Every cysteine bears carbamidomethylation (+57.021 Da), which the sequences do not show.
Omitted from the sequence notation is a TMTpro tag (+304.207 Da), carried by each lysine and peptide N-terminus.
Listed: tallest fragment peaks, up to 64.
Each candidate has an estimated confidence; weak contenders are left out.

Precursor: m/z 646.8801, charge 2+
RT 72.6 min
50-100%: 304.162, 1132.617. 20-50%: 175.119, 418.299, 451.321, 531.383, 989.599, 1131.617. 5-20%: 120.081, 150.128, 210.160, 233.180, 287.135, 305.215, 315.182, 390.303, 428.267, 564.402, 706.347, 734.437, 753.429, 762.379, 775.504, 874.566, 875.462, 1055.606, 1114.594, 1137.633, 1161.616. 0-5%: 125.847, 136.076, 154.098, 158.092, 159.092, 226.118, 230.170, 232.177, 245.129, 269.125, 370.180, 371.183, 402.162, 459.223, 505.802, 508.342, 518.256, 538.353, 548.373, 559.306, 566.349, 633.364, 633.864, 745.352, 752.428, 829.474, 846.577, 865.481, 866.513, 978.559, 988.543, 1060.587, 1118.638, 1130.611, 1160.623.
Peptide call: LLPFVDER (prob. 0.99)
PTMs: only the fixed ones | Formula: C54[13C]7H98N12[15N]2O16 | Monoisotopic mass: 1291.7461 Da | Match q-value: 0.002 | Protein match: 5'-3' exoribonuclease 2 (Xrn2, Q9DBR1) | Location: 649-656 | Observed mass: 1291.746 Da
Fragment matches:
  175.119 y1
  304.162 y2
  518.256 y4
  762.379 y6
  875.462 y7
  418.299 b1
  531.383 b2
  775.504 b4
  874.566 b5
  989.599 b6
  1118.638 b7
  158.092 y1-NH3
  287.135 y2-NH3
  402.162 y3-NH3
  745.352 y6-NH3
  390.303 a1
  846.577 a5
  245.129 internal PF
  459.223 internal PFVD
  120.081 Imm-F
  305.215 tag ion

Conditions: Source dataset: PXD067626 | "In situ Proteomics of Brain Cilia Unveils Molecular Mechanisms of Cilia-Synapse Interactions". The sample was sourced from Mus musculus. Proximity biotinylation with an Arl13b-TurboID knock-in mouse was used to map the proteome of primary cilia in brain and compare it with kidney cilia. Streptavidin-enriched biotinylated proteins from TurboID and control tissues were quantified by multiplexed TMTpro proteomics after high-pH fractionation. The sample: extract: streptavidin-enriched biotinylated proteins; fraction: fraction 7. Peptides were produced with trypsin as the protease. Fragmentation used: HCD.